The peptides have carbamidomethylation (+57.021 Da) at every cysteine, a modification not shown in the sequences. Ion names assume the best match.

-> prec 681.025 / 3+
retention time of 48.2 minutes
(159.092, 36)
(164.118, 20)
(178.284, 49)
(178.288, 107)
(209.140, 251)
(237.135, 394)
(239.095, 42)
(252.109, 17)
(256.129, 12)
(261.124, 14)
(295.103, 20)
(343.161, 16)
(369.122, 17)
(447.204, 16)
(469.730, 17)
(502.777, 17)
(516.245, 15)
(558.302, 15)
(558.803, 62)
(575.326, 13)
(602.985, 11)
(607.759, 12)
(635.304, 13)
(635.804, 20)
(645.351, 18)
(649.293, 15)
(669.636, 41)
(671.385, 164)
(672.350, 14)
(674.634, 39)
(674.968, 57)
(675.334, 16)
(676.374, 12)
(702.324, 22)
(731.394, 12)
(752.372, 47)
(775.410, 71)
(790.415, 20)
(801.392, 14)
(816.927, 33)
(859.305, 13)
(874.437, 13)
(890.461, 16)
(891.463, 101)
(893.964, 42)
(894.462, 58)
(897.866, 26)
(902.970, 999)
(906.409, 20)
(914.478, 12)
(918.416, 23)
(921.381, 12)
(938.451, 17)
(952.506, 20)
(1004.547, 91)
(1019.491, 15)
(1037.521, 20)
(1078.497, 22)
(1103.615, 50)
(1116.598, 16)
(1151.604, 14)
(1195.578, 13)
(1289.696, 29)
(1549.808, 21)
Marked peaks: 159.092: imm. W | 209.140: a2 | 237.135: b2 | 256.129: internal PGT | 261.124: internal PY | 447.204: internal PYW | 469.730: b8(2+) | 502.777: y9(2+) | 516.245: internal PGTPY | 558.302: y5-17 | 575.326: y5 | 645.351: y11(2+) | 676.374: y6 | 702.324: internal PGTPYW | 752.372: b7 | 775.410: y13(2+) | 790.415: y7 | 816.927: y14-18(2+) | 874.437: y8-17 | 891.463: y8 | 893.964: y16-18(2+) | 894.462: y16-17(2+) | 902.970: y16(2+) | 938.451: b8 | 952.506: y17(2+) | 1004.547: y9 | 1037.521: b9 | 1103.615: y10 | 1289.696: y11 | 1549.808: y13
Match: HVPGTPYWVITNTNTGRK
Probability correct: 0.99
Modifications: none; Formula: C92H141N27O26; Share of listed intensity explained: 72%; Protein: Negative modulator of initiation of replication (seqA, P0AFY8); Position in protein: 139-156; Measured neutral mass: 2040.053 Da; Stretches of unproven order: P3-T5, P6-Y7, N14-K18

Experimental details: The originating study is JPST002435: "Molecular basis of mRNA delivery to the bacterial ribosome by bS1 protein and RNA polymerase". Species of origin: Escherichia coli. The study examines how the 30S ribosomal subunit is recruited to mRNAs by ribosomal protein bS1 and RNA polymerase, combining cryo-EM, single-molecule fluorescence and whole-cell cross-linking mass spectrometry. These runs are peptide size-exclusion fractions of one cross-linked E. coli sample enriched by RNA polymerase (RpoB) pull-down, each injected once or twice. Recorded for this sample: fraction: peptide SEC fraction 11. The digestion used trypsin. MS used: Orbitrap Fusion Lumos.